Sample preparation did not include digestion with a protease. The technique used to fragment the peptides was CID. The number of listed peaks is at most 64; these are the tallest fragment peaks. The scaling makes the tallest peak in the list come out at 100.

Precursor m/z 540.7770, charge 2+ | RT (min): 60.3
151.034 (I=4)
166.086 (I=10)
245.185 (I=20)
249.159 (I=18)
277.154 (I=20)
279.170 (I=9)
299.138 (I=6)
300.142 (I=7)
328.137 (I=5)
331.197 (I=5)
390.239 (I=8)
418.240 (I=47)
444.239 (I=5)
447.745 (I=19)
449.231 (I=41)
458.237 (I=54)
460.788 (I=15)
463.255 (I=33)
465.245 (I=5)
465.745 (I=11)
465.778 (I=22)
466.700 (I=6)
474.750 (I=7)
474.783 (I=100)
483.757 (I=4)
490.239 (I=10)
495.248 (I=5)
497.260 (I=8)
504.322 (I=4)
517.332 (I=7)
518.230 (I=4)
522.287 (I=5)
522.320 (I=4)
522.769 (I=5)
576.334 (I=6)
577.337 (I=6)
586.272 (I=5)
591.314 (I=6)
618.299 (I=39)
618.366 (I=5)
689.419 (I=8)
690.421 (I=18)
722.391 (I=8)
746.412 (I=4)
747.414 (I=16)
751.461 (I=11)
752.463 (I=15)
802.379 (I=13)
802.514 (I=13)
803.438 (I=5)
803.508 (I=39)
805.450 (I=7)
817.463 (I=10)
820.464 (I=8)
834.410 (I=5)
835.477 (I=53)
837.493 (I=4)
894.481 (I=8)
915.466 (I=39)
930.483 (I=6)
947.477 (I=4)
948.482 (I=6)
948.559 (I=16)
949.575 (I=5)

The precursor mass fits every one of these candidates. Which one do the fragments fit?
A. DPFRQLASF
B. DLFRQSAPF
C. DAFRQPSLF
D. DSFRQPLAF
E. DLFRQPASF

Select C (DAFRQPSLF). Matched ions (b and y): 3 for A, 3 for B, 12 for C, 3 for D and 3 for E.

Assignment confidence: 0.99
Matched peaks: {"y1": 166.09, "y2": 279.17, "y7^2": 447.75, "b8-H2O^2": 449.23, "b8^2": 458.24, "y4": 463.26, "y8-NH3^2": 474.75, "b4": 490.24, "y5": 591.31, "b5": 618.30, "y6": 747.41, "b7": 802.38, "y7": 894.48, "b8": 915.47}